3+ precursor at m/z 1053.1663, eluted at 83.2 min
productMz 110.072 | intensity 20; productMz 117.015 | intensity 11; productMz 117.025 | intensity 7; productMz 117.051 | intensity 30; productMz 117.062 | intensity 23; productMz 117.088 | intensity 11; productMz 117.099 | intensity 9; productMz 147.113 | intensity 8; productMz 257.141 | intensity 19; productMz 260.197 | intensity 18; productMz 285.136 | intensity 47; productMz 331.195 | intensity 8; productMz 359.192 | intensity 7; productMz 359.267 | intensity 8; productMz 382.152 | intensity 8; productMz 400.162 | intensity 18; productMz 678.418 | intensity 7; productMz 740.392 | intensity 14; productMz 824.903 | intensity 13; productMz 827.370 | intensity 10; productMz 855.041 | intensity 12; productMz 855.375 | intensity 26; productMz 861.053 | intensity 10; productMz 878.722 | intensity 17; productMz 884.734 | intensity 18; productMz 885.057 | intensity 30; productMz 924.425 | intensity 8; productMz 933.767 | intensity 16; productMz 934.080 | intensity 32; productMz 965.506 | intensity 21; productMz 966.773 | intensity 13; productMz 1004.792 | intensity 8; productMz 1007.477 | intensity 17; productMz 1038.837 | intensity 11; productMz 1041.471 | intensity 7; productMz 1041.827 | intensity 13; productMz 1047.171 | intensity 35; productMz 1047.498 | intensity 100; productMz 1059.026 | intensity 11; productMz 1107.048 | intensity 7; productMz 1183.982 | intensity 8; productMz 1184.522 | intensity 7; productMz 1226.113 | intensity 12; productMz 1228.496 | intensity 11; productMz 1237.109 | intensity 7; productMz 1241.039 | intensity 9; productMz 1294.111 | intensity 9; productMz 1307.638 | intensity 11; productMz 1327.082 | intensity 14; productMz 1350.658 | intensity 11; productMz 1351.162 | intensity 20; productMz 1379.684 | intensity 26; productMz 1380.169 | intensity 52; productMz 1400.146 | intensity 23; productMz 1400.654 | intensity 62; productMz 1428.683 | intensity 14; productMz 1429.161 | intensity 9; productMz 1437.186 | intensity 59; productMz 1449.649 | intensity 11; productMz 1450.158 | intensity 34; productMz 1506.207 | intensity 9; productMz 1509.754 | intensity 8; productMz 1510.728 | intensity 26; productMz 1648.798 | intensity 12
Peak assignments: Imm-H at 110.072, y1 at 147.113, a2 at 257.141, y2 at 260.197, b2 at 285.136, y6-NH3²⁺ at 331.195, y3 at 359.267, b3-H2O at 382.152, b3 at 400.162, y6 at 678.418, y17²⁺ at 965.506, y27³⁺ at 1007.477, precursor-H2O³⁺ at 1047.171, precursor-NH3³⁺ at 1047.498, b21²⁺ at 1183.982, y22²⁺ at 1226.113, b11 at 1228.496, y23²⁺ at 1307.638, y24²⁺ at 1351.162, y25²⁺ at 1379.684, y26-NH3²⁺ at 1428.683, y26²⁺ at 1437.186, b26²⁺ at 1449.649, b26²⁺ iso1 at 1450.158, b27²⁺ at 1506.207, y27²⁺ at 1510.728
Rank 1: HFDGSYSTFGEHRGNSEGNTWLTAFVLK (fairly high)
Calculated mass: 3156.4690 Da
Bond coverage: 12 of 27
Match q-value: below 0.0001
From protein: Alpha-2-macroglobulin (A2M, Q7SIH1)
Measured neutral mass: 3156.477 Da
Order not fixed by the main ion series: S7-E11, H12-W21, T23-F25

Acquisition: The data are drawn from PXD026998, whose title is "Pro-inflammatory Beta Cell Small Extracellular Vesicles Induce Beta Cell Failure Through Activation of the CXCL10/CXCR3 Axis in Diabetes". Sample species: Mus musculus. Recorded for this sample: strain: MIN6; material: small extracellular vesicles from beta cells; treatment: pro-inflammatory cytokines. Digestion of the proteins employed trypsin. Data were collected with HCD fragmentation on Orbitrap Fusion Lumos.